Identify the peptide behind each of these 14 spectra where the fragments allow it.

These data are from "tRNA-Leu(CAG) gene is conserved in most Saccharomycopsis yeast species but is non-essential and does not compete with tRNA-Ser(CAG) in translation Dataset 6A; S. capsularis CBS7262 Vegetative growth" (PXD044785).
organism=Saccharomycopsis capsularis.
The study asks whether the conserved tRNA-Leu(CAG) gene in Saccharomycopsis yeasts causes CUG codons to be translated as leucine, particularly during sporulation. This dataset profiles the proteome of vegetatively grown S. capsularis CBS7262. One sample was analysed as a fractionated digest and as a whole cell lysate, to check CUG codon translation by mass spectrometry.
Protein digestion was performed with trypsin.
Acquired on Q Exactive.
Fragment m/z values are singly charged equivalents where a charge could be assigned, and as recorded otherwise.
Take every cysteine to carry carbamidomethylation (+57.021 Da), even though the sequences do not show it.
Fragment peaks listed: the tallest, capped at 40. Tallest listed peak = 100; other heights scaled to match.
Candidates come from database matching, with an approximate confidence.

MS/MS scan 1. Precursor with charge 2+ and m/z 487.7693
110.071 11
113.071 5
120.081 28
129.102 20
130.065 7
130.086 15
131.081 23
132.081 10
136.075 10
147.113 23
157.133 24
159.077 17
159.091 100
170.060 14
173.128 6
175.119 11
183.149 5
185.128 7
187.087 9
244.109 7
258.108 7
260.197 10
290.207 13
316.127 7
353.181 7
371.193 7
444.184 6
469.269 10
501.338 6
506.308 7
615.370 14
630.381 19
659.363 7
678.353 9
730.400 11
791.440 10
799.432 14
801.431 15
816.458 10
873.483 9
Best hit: TGWEQLLK
Match confidence: high
Other possibilities: none close
Share of listed intensity explained: 56% | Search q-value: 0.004 | Precursor neutral mass: 973.524 Da | Stretches of unproven order: Q5-L6
Fragment annotation: 129.102: y1-H2O, 130.086: y1-NH3, 131.081: a2, 147.113: y1, 159.077: b2, 159.091: W immonium, 244.109: internal-GW, 258.108: internal-EQ, 260.197: y2, 316.127: internal-WE, 353.181: internal-EQL-H2O, 371.193: internal-EQL, 444.184: internal-WEQ, 501.338: y4, 630.381: y5, 799.432: y6-NH3, 816.458: y6, 873.483: y7

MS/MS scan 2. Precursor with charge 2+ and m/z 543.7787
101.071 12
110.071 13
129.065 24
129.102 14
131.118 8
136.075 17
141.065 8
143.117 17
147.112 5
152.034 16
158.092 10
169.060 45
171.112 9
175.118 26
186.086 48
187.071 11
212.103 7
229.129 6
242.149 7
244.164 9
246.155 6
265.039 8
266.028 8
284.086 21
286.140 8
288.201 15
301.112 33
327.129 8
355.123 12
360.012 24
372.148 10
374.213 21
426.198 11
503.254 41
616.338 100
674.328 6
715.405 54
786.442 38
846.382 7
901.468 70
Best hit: GQDAVIEQAR
Match confidence: high
Other possibilities: none close
Share of listed intensity explained: 73% | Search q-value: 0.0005 | Precursor neutral mass: 1085.543 Da | Stretches of unproven order: G1-Q2
Fragment annotation: 101.071: Q immonium, 143.117: internal-AV-CO, 158.092: a2, 169.060: b2-NH3, 171.112: internal-AV, 175.118: y1, 186.086: b2, 187.071: internal-DA, 229.129: y2-NH3, 246.155: y2, 284.086: b3-NH3, 286.140: internal-DAV, 301.112: b3, 355.123: b4-NH3, 372.148: b4, 374.213: y3, 503.254: y4, 616.338: y5, 715.405: y6, 786.442: y7, 901.468: y8

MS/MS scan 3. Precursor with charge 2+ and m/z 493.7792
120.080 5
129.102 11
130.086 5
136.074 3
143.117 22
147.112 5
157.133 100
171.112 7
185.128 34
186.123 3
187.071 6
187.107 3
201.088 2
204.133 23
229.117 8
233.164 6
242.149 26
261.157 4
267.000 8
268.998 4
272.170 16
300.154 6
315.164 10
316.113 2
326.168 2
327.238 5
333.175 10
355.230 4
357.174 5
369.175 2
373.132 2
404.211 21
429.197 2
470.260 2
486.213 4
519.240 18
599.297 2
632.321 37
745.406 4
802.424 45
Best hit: ALGILDAEGK
Match confidence: high
Other possibilities: none close
Share of listed intensity explained: 87% | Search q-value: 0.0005 | Precursor neutral mass: 985.544 Da | Stretches of unproven order: A1-L2
Fragment annotation: 129.102: y1-H2O, 130.086: y1-NH3, 143.117: internal-LG-CO, 147.112: y1, 157.133: a2, 171.112: internal-LG, 185.128: b2, 186.123: y2-H2O, 187.071: internal-DA, 187.107: y2-NH3, 201.088: internal-AE, 204.133: y2, 229.117: internal-LD, 242.149: b3, 300.154: internal-LDA, 315.164: y3-H2O, 316.113: internal-DAE, 327.238: a4, 333.175: y3, 355.230: b4, 373.132: internal-DAEG, 404.211: y4, 429.197: internal-LDAE, 519.240: y5, 632.321: y6, 745.406: y7, 802.424: y8

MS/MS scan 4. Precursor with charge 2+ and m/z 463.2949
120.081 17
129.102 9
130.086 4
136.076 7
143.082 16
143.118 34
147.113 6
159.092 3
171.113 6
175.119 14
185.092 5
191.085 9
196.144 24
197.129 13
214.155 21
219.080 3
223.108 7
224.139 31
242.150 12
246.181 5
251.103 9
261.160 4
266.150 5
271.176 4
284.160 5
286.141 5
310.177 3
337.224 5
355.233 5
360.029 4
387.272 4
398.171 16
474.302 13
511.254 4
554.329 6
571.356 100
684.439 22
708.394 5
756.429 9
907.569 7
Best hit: QLIPSVIR
Match confidence: high
Other possibilities: none close
Share of listed intensity explained: 52% | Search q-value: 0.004 | Precursor neutral mass: 924.575 Da | Stretches of unproven order: Q1-L2, V6-I7
Fragment annotation: 175.119: y1, 185.092: internal-PS, 214.155: a2, 224.139: b2-H2O, 242.150: b2, 266.150: internal-PSV-H2O, 271.176: y2-NH3, 284.160: internal-PSV, 337.224: b3-H2O, 355.233: b3, 387.272: y3, 474.302: y4, 554.329: y5-NH3, 571.356: y5, 684.439: y6

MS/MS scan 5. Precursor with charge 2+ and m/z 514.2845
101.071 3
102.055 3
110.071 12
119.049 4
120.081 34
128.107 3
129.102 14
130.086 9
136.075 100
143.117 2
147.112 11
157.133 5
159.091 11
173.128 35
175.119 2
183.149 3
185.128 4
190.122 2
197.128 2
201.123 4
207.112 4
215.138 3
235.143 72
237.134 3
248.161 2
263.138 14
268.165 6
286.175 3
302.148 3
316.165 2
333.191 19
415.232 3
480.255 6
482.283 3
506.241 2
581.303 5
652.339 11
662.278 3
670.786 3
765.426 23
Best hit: YVLATFWK
Match confidence: high
Other possibilities: none close
Share of listed intensity explained: 77% | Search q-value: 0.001 | Precursor neutral mass: 1026.554 Da | Stretches of unproven order: Y1-V2
Fragment annotation: 120.081: F immonium, 129.102: y1-H2O, 130.086: y1-NH3, 136.075: Y immonium, 147.112: y1, 157.133: internal-LA-CO, 159.091: W immonium, 185.128: internal-LA, 235.143: a2, 263.138: b2, 268.165: internal-LAT-H2O, 286.175: internal-LAT, 316.165: y2-NH3, 333.191: y2, 480.255: y3, 506.241: internal-ATFW, 581.303: y4, 652.339: y5, 765.426: y6

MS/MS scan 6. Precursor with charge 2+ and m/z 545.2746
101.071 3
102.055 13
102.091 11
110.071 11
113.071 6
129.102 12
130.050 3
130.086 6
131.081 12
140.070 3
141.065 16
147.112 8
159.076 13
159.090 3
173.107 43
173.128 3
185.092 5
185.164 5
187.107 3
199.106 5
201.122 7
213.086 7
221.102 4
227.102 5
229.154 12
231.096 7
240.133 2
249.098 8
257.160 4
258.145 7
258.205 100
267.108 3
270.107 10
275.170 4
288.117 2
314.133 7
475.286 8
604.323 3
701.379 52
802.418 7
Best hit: GTETPESLQK
Match confidence: high
Other possibilities: none close
Share of listed intensity explained: 42% | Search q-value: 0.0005 | Precursor neutral mass: 1088.535 Da | Stretches of unproven order: G1-T2, S7-L8
Fragment annotation: 101.071: Q immonium, 102.055: E immonium, 129.102: y1-H2O, 130.086: y1-NH3, 131.081: a2, 141.065: b2-H2O, 147.112: y1, 159.076: b2, 257.160: y2-H2O, 258.145: y2-NH3, 270.107: b3-H2O, 275.170: y2, 288.117: b3, 314.133: internal-PES, 475.286: y4, 604.323: y5, 701.379: y6, 802.418: y7

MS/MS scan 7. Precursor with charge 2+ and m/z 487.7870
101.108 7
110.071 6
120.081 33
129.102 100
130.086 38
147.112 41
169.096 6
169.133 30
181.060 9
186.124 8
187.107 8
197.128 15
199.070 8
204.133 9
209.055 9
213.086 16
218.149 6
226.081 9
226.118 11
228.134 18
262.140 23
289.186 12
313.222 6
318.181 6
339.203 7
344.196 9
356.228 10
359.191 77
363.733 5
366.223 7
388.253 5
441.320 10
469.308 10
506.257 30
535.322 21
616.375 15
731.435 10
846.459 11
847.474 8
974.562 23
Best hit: KGGLIFPDK
Match confidence: high
Other possibilities: none close
Share of listed intensity explained: 70% | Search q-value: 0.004 | Precursor neutral mass: 973.559 Da | Stretches of unproven order: G3-L4
Fragment annotation: 101.108: a1, 120.081: F immonium, 129.102: y1-H2O, 130.086: y1-NH3, 147.112: y1, 169.096: b2-NH3, 186.124: b2, 213.086: internal-PD, 226.118: b3-NH3, 228.134: internal-GGL, 262.140: y2, 339.203: b4-NH3, 356.228: b4, 359.191: y3, 469.308: b5, 506.257: y4, 616.375: b6, 846.459: y8, 974.562: precursor

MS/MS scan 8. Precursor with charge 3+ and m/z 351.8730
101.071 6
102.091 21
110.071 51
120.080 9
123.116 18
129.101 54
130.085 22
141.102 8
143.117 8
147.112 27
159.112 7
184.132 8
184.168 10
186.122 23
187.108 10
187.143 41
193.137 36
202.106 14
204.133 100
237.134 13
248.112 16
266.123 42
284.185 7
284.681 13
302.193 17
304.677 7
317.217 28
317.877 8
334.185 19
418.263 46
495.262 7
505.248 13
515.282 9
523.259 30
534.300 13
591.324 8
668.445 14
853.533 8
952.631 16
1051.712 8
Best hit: GAHVTGITLGK
Match confidence: high
Other possibilities: none close
Share of listed intensity explained: 61% | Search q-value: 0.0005 | Precursor neutral mass: 1052.597 Da | Stretches of unproven order: G1-H3, V4-G6
Fragment annotation: 101.071: a2, 110.071: H immonium, 129.101: y1-H2O, 130.085: y1-NH3, 147.112: y1, 159.112: y3^2+, 186.122: y2-H2O, 187.108: y2-NH3, 204.133: y2, 237.134: internal-HV, 248.112: b3-H2O, 266.123: b3, 317.217: y3, 418.263: y4, 495.262: a6, 505.248: b6-H2O, 523.259: b6

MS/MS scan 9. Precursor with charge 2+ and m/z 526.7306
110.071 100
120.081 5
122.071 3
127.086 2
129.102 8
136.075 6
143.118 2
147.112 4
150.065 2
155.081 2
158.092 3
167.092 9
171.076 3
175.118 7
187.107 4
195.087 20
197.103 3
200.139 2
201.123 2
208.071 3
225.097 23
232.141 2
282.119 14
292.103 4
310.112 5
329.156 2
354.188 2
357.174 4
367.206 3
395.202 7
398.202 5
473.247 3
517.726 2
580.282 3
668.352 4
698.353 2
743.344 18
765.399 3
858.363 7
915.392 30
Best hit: HGDYSFNGR
Match confidence: high
Other possibilities: none close
Share of listed intensity explained: 71% | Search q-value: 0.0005 | Precursor neutral mass: 1051.447 Da | Stretches of unproven order: S5-N7
Fragment annotation: 110.071: H immonium, 120.081: F immonium, 136.075: Y immonium, 158.092: y1-NH3, 167.092: a2, 175.118: y1, 195.087: b2, 232.141: y2, 282.119: a3, 292.103: b3-H2O, 310.112: b3, 329.156: y3-NH3, 517.726: precursor-H2O^2+, 580.282: y5, 743.344: y6, 858.363: y7, 915.392: y8

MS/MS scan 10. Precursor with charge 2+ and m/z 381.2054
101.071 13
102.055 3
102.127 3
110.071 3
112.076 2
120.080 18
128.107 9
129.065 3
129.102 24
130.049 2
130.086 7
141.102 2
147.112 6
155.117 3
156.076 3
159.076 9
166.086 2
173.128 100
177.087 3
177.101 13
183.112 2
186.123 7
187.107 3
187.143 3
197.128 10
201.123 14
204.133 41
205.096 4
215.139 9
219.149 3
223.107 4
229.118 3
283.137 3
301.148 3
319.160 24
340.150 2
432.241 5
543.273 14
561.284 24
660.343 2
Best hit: TVELDGK
Match confidence: medium
Other possibilities: TVEIDGK, very low
Precursor neutral mass: 760.396 Da
Fragment annotation, taking the likeliest candidate: 102.055: E immonium, 129.102: y1-H2O, 130.086: y1-NH3, 147.112: y1, 173.128: a2, 183.112: b2-H2O, 186.123: y2-H2O, 187.107: y2-NH3, 201.123: b2, 204.133: y2, 229.118: internal-VE, 301.148: y3-H2O, 319.160: y3, 432.241: y4, 543.273: y5-H2O, 561.284: y5

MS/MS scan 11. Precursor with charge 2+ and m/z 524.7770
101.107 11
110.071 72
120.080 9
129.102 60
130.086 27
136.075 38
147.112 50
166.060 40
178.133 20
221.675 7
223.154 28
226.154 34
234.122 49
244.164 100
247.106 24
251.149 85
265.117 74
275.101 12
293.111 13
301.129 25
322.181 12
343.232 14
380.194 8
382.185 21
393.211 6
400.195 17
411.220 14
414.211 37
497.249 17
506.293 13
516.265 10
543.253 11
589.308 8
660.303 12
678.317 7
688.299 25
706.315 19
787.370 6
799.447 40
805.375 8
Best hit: EYLHYVPK
Match confidence: high
Other possibilities: none close
Share of listed intensity explained: 76% | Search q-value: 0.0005 | Precursor neutral mass: 1047.539 Da | Stretches of unproven order: E1-Y2
Fragment annotation: 101.107: K immonium, 110.071: H immonium, 129.102: y1-H2O, 130.086: y1-NH3, 136.075: Y immonium, 147.112: y1, 223.154: internal-LH-CO, 226.154: y2-H2O, 244.164: y2, 251.149: internal-LH, 265.117: a2, 275.101: b2-H2O, 293.111: b2, 301.129: internal-HY, 322.181: y5^2+, 343.232: y3, 400.195: internal-HYV, 414.211: internal-YLH, 497.249: internal-HYVP, 506.293: y4, 516.265: precursor-NH3^2+, 543.253: b4, 678.317: a5, 688.299: b5-H2O, 706.315: b5, 787.370: b6-H2O, 805.375: b6

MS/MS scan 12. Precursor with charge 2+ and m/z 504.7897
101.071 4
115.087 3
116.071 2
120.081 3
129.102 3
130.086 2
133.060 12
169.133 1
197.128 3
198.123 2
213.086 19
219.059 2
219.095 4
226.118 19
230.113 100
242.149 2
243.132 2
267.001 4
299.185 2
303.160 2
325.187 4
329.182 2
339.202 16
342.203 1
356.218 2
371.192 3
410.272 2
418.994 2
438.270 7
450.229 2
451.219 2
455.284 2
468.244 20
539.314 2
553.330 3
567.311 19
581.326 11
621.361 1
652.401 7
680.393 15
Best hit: TQVISSVFK
Match confidence: fairly high
Other possibilities: none close
Share of listed intensity explained: 54% | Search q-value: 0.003 | Precursor neutral mass: 1007.565 Da | Stretches of unproven order: T1-Q2, S5-K9
Fragment annotation: 101.071: Q immonium, 120.081: F immonium, 129.102: y1-H2O, 130.086: y1-NH3, 213.086: b2-NH3, 230.113: b2, 329.182: b3, 567.311: y5, 680.393: y6

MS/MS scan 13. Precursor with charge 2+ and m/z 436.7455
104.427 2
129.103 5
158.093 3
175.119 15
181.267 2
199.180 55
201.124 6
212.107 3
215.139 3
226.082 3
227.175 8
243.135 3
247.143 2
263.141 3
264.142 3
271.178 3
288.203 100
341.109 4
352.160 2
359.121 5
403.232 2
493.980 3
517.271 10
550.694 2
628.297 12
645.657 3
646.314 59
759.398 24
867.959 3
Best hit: LLENDIR
Match confidence: high
Other possibilities: none close
Share of listed intensity explained: 84% | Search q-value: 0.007 | Precursor neutral mass: 871.476 Da | Stretches of unproven order: none
Fragment annotation: 158.093: y1-NH3, 175.119: y1, 199.180: a2, 215.139: internal-LE-CO, 227.175: b2, 243.135: internal-LE, 271.178: y2-NH3, 288.203: y2, 341.109: internal-END-H2O, 359.121: internal-END, 403.232: y3, 517.271: y4, 646.314: y5, 759.398: y6

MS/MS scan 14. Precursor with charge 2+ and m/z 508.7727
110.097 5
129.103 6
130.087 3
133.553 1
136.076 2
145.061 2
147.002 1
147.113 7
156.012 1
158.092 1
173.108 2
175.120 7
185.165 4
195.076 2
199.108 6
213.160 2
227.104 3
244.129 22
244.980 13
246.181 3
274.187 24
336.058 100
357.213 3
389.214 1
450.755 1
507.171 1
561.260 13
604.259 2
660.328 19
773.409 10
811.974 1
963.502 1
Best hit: SGVIVGDDVR
Match confidence: high
Other possibilities: none close
Share of listed intensity explained: 38% | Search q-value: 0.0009 | Precursor neutral mass: 1015.531 Da | Stretches of unproven order: S1-G2, G6-D7
Fragment annotation: 145.061: b2, 158.092: y1-NH3, 175.120: y1, 244.129: b3, 274.187: y2, 357.213: b4, 389.214: y3, 561.260: y5, 660.328: y6, 773.409: y7